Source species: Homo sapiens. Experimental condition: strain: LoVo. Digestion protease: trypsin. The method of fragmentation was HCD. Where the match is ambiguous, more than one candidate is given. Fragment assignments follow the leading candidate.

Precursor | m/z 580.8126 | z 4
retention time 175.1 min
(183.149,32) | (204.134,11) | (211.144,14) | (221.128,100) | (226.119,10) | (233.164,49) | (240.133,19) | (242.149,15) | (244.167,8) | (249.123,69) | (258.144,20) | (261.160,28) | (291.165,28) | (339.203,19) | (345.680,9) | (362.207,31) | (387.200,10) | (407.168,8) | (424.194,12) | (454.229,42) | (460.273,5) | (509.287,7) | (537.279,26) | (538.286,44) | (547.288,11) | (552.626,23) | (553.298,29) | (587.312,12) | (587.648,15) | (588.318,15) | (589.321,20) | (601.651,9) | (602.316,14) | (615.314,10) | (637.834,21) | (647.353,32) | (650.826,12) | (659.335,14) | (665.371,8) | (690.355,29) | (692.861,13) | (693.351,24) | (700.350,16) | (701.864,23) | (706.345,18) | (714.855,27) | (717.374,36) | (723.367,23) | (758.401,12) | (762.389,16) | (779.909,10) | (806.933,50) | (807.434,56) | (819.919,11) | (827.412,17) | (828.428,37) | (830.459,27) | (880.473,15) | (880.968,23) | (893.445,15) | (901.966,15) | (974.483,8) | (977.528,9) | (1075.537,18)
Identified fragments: y2 +GK = 204.134, y3 +S = 291.165, y4 +Y = 454.229, y5 +V = 553.298, y6 +H = 690.355, y6++ = 345.680, y7 +H = 827.412, y8 +F = 974.483, y9 +T = 1075.537, y10++ +K = 602.316, y11++ +A = 637.834, y12++ +Q = 701.864, y13++ +I = 758.401, y14++ +P = 806.933, y14+++ = 538.286, y15++ +F = 880.473, y15+++ = 587.312, y12-H2O++ = 692.861, y12-NH3++ = 693.351, b14-NH3++ = 807.434, int(PIQ) = 339.203, int(TFL) = 362.207, y15+++ iso1 = 587.648, y15++ iso1 = 880.968
Putative peptide: [+43.0058]-GVTFLFPIQAKTFHHVYSGK
Confidence: 0.50
Also possible: GVTFLFPIQAK[+43.0058]TFHHVYSGK - 0.45
Species: Homo sapiens